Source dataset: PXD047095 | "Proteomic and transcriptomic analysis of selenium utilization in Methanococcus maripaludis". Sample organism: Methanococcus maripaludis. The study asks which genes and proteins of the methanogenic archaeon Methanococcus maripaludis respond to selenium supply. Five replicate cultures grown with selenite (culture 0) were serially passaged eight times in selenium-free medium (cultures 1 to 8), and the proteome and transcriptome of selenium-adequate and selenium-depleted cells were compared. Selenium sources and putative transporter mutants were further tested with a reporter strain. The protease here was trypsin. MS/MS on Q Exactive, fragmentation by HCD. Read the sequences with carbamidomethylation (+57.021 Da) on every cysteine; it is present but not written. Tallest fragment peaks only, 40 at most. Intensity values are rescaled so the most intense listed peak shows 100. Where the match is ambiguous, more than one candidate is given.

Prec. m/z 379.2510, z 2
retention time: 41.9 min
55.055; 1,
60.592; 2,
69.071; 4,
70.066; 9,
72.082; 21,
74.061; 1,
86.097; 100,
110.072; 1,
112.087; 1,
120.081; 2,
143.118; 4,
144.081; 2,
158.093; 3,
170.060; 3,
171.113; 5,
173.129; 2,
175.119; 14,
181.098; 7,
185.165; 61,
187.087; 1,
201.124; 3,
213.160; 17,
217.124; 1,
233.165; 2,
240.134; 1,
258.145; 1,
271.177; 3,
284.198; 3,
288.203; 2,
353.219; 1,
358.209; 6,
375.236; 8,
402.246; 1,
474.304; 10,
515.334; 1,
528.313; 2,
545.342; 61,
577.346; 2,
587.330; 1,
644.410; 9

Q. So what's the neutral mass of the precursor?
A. It is 756.487 Da, since (m/z − 1.00728) × 2 gives that value.

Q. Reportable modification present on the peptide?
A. The answer is no.

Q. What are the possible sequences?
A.
1. IVAVSLR	0.99

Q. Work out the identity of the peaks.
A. [(72.08, "Imm-V"), (86.10, "Imm-L/I"), (112.09, "Imm-R-NH3"), (143.12, "internal VA-CO"), (158.09, "y1-NH3"), (171.11, "internal VA"), (173.13, "internal SL-CO"), (175.12, "y1"), (185.17, "a2"), (201.12, "internal SL"), (213.16, "b2"), (240.13, "internal AVS-H2O"), (258.15, "internal AVS"), (271.18, "y2-NH3"), (284.20, "b3"), (288.20, "y2"), (358.21, "y3-NH3"), (375.24, "y3"), (474.30, "y4"), (528.31, "y5-NH3"), (545.34, "y5"), (644.41, "y6")]

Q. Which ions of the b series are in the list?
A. b2 and b3.

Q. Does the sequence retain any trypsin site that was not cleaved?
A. There are none.

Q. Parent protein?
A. DNA-directed RNA polymerase subunit Rpo7 (rpo7, A0A7J9PSI8), residues 146 to 152 (other genes whose proteins hold it: 1).